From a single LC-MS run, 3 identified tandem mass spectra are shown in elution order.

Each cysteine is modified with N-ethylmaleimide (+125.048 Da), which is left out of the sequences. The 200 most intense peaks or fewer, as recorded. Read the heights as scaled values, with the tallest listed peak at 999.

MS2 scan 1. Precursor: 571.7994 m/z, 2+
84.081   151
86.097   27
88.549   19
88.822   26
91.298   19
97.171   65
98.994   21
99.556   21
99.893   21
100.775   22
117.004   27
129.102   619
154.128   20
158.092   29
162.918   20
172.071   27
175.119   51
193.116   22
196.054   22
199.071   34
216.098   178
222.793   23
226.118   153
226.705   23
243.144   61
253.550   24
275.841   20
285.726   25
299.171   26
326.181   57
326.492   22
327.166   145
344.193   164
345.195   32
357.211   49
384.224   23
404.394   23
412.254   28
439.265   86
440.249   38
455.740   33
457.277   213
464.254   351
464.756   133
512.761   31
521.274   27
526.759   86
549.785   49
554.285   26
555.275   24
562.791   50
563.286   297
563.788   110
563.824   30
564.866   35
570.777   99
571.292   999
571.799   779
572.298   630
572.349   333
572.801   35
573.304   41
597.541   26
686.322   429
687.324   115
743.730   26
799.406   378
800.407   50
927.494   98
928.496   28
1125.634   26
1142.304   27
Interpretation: TNKIDPNQGR 0.99
Molecular formula: C46H79N17O17
Mass error: +0.2 ppm
Intensity explained: 61%
Bonds covered: 5 of 9
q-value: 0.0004
Protein match: Protein 4.1 homolog (cora, Q9V8R9)
Interpreted peaks: 84.081 imm(K-NH3), 86.097 imm(L/I), 158.092 y1-NH3, 175.119 y1, 199.071 b2-NH3, 216.098 b2, 243.144 internal NK, 326.181 b3-H2O, 327.166 b3-NH3, 344.193 b3, 345.195 b3 isotope, 357.211 internal KID, 439.265 b4-H2O, 440.249 b4-NH3, 455.740 y8-NH3 2+, 457.277 b4, 464.254 y8 2+, 464.756 y8 2+ isotope, 512.761 y9-NH3 2+, 521.274 y9 2+, 555.275 b5-NH3, 562.791 parent-H2O 2+, 563.286 parent-NH3 2+, 563.788 parent-NH3 2+ isotope, 571.799 parent 2+, 572.298 parent 2+ isotope, 572.801 parent 2+ 2nd isotope, 573.304 parent 2+ 3rd isotope, 686.322 y6, 687.324 y6 isotope, 799.406 y7, 800.407 y7 isotope, 927.494 y8, 928.496 y8 isotope

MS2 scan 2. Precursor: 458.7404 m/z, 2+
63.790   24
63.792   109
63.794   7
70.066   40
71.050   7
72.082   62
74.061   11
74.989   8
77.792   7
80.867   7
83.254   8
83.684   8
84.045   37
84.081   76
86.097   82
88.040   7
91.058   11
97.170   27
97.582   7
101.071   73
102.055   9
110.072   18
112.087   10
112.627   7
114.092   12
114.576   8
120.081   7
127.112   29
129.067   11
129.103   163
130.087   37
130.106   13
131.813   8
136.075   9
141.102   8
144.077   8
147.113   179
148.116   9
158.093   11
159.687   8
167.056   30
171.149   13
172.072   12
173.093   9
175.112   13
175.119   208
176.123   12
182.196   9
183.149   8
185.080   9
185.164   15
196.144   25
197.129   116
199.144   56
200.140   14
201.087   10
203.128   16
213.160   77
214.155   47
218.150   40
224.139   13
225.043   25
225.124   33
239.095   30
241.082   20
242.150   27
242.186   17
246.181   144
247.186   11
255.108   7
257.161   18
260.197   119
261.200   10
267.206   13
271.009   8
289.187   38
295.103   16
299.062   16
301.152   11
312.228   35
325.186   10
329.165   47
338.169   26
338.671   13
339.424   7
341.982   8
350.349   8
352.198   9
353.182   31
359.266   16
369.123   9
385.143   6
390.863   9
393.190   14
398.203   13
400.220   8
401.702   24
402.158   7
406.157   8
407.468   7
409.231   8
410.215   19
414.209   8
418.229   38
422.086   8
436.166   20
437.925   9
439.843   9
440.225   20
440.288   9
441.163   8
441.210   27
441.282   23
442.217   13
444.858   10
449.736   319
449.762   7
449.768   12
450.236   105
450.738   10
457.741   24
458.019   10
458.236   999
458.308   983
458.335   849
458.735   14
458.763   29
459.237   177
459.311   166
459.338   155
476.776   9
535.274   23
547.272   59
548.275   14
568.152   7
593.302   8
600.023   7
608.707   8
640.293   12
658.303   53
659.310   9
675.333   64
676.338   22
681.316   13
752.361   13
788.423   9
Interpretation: QLQEEAAK 0.99
Molecular formula: C38H65N11O15
Mass error: +0.1 ppm
Intensity explained: 24%
Bonds covered: 6 of 7
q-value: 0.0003
Protein match: Restin homolog (CLIP-190, Q9VJE5)
Interpreted peaks: 84.045 imm(E-H2O), 84.081 imm(K-NH3), 86.097 imm(L/I), 101.071 a1, 102.055 imm(E), 129.103 y1-H2O, 130.087 y1-NH3, 130.106 y1-H2O isotope, 147.113 y1, 148.116 y1 isotope, 200.140 y2-H2O, 214.155 a2, 218.150 y2, 224.139 b2-H2O, 225.124 b2-NH3, 242.150 b2, 289.187 y3, 329.165 y6-H2O 2+, 338.169 y6 2+, 338.671 y6 2+ isotope, 352.198 b3-H2O, 353.182 b3-NH3, 400.220 y4-H2O, 418.229 y4, 449.736 parent-H2O 2+, 450.236 parent-H2O 2+ isotope, 450.738 parent-H2O 2+ 2nd isotope, 547.272 y5, 548.275 y5 isotope, 658.303 y6-NH3, 659.310 y6-NH3 isotope, 675.333 y6, 676.338 y6 isotope, 681.316 b6-H2O, 752.361 b7-H2O

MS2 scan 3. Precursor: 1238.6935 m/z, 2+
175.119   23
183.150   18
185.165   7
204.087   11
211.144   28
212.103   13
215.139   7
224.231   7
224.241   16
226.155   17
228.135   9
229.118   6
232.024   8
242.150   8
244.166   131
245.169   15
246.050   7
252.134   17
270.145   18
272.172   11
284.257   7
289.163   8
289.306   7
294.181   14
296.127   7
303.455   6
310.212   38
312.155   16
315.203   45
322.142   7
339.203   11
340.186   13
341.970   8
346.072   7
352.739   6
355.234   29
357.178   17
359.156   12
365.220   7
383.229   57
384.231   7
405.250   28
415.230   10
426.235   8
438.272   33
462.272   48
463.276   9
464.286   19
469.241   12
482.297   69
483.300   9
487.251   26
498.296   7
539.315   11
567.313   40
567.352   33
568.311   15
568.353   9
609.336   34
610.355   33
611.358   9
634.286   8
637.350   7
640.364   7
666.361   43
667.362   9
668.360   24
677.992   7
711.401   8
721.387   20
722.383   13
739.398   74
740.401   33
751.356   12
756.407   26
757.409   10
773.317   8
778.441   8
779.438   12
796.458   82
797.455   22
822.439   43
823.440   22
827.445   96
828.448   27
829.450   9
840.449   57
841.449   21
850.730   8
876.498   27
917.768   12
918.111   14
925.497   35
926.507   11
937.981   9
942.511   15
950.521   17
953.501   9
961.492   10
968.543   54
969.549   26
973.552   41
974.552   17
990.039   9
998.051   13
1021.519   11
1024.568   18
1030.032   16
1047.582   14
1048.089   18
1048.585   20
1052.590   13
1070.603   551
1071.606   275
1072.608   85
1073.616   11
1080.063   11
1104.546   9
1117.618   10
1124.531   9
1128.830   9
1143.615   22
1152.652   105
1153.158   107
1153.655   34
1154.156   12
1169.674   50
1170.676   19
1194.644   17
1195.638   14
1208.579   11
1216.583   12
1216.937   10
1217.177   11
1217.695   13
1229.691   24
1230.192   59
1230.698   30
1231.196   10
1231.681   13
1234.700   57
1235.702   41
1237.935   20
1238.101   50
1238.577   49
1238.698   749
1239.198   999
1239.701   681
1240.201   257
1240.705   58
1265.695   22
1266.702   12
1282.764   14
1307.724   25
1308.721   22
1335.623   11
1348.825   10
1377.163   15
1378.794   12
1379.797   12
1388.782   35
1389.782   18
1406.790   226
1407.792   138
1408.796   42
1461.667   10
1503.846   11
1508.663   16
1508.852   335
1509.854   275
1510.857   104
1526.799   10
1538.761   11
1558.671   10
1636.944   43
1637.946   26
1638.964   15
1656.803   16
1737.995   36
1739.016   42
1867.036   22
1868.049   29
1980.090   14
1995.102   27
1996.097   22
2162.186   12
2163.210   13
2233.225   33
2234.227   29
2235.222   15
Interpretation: ATPLVQETKPELVPPPIGFFAPK 0.99
Molecular formula: C119H186N26O31
Mass error: -2.1 ppm
Intensity explained: 83%
Bonds covered: 19 of 22
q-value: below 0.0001
Protein match: LD21067p (PAPLA1, Q9VLS7)
Interpreted peaks: 183.150 internal PL-CO, 211.144 internal PL, 226.155 y2-H2O, 228.135 internal VQ, 242.150 a3, 244.166 y2, 245.169 y2 isotope, 252.134 b3-H2O, 270.145 b3, 294.181 internal VPP, 310.212 internal PLV, 315.203 y3, 340.186 internal PEL, 355.234 a4, 357.178 internal VQE, 359.156 internal QET, 365.220 b4-H2O, 383.229 b4, 384.231 b4 isotope, 405.250 internal PPPI, 438.272 internal PLVQ, 462.272 y4, 463.276 y4 isotope, 464.286 b5-H2O, 482.297 b5, 483.300 b5 isotope, 487.251 internal QETK, 567.313 internal PLVQE, 609.336 y5, 610.355 b6, 611.358 b6 isotope, 666.361 y6, 667.362 y6 isotope, 668.360 internal PLVQET, 711.401 a7, 721.387 b7-H2O, 739.398 b7, 740.401 b7 isotope, 779.438 y7, 822.439 b8-H2O, 823.440 b8-H2O isotope, 840.449 b8, 841.449 b8 isotope, 876.498 y8, 968.543 b9, 969.549 b9 isotope, 973.552 y9, 974.552 y9 isotope, 998.051 y18 2+, 1047.582 y19 2+, 1048.089 y19 2+ isotope, 1048.585 y19 2+ 2nd isotope, 1070.603 y10, 1071.606 y10 isotope, 1072.608 y10 2nd isotope, 1073.616 y10 3rd isotope, 1152.652 y21 2+, 1153.158 y21 2+ isotope, 1153.655 y21 2+ 2nd isotope, 1154.156 y21 2+ 3rd isotope, 1169.674 y11, 1170.676 y11 isotope, 1194.644 b11, 1195.638 b11 isotope, 1229.691 parent-H2O 2+, 1230.192 parent-NH3 2+, 1230.698 parent-NH3 2+ isotope, 1231.196 parent-NH3 2+ 2nd isotope, 1238.698 parent 2+, 1239.198 parent 2+ isotope, 1239.701 parent 2+ 2nd isotope, 1240.201 parent 2+ 3rd isotope, 1282.764 y12, 1307.724 b12, 1308.721 b12 isotope, 1378.794 a13, 1379.797 a13 isotope, 1388.782 b13-H2O, 1389.782 b13-H2O isotope, 1406.790 b13, 1407.792 b13 isotope, 1408.796 b13 2nd isotope, 1503.846 b14, 1508.852 y14, 1509.854 y14 isotope, 1510.857 y14 2nd isotope, 1636.944 y15, 1637.946 y15 isotope, 1737.995 y16, 1867.036 y17, 1868.049 b18, 1995.102 y18, 1996.097 y18 isotope, 2162.186 b20, 2233.225 b21, 2234.227 b21 isotope, 2235.222 b21 2nd isotope

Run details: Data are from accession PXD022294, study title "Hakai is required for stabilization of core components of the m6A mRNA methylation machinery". The sample derives from Drosophila melanogaster. Sample details: strain: S2R+; material: cells; genotype: control knockdown (lacZ dsRNA). The proteins had been digested by trypsin. Instrument = Q Exactive Plus; fragmentation = HCD.